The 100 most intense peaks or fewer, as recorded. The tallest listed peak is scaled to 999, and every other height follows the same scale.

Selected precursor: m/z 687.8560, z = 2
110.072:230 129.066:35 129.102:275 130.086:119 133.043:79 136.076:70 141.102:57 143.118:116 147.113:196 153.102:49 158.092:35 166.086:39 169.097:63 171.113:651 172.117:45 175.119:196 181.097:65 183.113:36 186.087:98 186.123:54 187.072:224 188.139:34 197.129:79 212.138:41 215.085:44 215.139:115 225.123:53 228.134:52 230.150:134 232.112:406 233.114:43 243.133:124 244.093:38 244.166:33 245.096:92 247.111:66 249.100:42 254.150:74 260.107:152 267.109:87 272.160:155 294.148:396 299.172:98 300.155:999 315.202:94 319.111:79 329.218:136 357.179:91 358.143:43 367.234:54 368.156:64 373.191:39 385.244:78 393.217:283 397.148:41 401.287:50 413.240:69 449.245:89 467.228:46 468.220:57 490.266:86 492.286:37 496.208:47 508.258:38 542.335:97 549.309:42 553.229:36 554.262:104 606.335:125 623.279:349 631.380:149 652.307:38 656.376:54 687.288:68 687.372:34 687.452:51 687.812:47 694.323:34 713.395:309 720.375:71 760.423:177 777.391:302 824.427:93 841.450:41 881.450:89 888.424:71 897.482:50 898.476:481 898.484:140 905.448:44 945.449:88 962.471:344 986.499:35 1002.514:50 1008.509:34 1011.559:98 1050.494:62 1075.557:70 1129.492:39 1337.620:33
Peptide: LGELGQGNGGVVM[+15.9949]K
Reliability: near certain, 99%
Other candidates: -
Mods: oxidation on M13 | Formula: C57H99N17O20S | Mass error: +0.1 ppm | Matched intensity: 51% | Backbone bonds with an ion: 11 of 13 | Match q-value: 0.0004 | Neutral mass: 1373.697 Da | Order not fixed by the main ion series: L1-G2, N8-G9
Ion assignments:
129.102: y1-H2O
130.086: y1-NH3
143.118: a2
147.113: y1
153.102: b2-H2O
171.113: b2
172.117: b2 isotope
230.150: y2-CH4SO
272.160: a3
294.148: y2
299.172: internal-LGQ
300.155: b3
329.218: y3-CH4SO
357.179: internal-GELG
385.244: a4
393.217: y3
413.240: b4
492.286: y4
549.309: y5
656.376: y7-CH4SO
713.395: y8-CH4SO
720.375: y7
777.391: y8
841.450: y9-CH4SO
888.424: y9-NH3
898.476: y10-CH4SO
905.448: y9
945.449: y10-NH3
962.471: y10
1011.559: y11-CH4SO
1075.557: y11

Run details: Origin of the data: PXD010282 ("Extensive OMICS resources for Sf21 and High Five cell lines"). Organisms in this study: Spodoptera frugiperda and Trichoplusia ni. Conditions of this sample: strain: Sf21; material: cells; extract: tryptic peptides, high pH reversed-phase prefractionated; method: MaxQuant Andromeda peak list, HCD FTMS. Proteins were proteolysed with trypsin. These are deconvoluted peaks, so an ion of higher charge, the precursor included, can appear at its 1+ m/z.